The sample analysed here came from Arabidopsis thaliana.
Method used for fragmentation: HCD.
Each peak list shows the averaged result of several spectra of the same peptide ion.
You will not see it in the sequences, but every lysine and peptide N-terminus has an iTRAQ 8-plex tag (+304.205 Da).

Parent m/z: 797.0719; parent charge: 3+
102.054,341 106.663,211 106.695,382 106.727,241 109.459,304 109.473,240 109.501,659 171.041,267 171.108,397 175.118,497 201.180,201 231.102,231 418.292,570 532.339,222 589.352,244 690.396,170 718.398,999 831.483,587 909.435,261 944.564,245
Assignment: LNGELLEEFMTENFTAAR (90%)
PTMs: only the fixed ones
Theoretical neutral mass: 2388.1938 Da
Backbone bonds with an ion: 8 of 17
Source protein: Probable mitochondrial-processing peptidase subunit alpha-1, mitochondrial (MPPalpha1, Q9ZU25)
Protein's organism: Arabidopsis thaliana
Interpreted peaks:
m/z 102.054: immonium E
m/z 175.118: y1
m/z 418.292: b1
m/z 532.339: b2
m/z 589.352: b3
m/z 690.396: a4
m/z 718.398: b4
m/z 831.483: b5
m/z 909.435: y8
m/z 944.564: b6